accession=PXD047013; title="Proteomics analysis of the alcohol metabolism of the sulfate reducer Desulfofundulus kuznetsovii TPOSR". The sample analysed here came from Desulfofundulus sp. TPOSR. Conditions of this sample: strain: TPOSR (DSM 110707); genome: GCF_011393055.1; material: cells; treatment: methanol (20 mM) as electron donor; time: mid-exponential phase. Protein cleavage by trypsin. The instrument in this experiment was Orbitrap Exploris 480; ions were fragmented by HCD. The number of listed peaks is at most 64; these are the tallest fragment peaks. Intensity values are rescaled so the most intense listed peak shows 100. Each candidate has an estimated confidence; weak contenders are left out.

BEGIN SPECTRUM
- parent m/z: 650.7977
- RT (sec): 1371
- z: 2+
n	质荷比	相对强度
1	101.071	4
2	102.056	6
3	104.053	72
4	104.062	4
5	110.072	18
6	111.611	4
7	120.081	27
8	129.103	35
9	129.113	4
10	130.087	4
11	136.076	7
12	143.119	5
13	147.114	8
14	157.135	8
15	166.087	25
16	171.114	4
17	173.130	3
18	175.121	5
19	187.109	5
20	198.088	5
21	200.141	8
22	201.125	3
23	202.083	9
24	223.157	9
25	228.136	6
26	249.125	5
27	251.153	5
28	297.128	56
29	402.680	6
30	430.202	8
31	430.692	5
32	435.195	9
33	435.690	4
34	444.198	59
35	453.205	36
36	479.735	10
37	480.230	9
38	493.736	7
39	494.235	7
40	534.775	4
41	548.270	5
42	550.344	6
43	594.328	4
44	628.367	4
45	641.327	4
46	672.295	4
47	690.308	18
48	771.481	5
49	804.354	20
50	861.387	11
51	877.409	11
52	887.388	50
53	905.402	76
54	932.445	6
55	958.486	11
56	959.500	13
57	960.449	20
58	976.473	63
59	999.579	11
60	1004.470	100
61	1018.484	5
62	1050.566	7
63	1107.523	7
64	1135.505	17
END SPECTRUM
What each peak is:
mz,ion
166.087,y1
297.128,y2
690.308,b6
804.354,b7
402.680,b7²⁺
905.402,b8
453.205,b8²⁺
1004.470,b9
1135.505,b10
672.295,b6-H2O
887.388,b8-H2O
444.198,b8-H2O²⁺
493.736,b9-H2O²⁺
877.409,a8
976.473,a9
1107.523,a10
173.130,int(TV-CO)
201.125,int(TV)
102.056,imm. E
104.053,imm. M
120.081,imm. F
129.113,imm. R
494.235,b9-H2O²⁺ isotope
Call: SRETSENTVMF - 99%
Modified residues: none
Calculated mass: 1299.5765 Da
Bonds covered: 5 of 10
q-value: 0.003
Protein: UPF0297 protein SAMN02745219_02281 (SAMN02745219_02281, A0A1M6ICZ7)
Neutral mass: 1299.581 Da
Order not shown by the fragments: S1-E6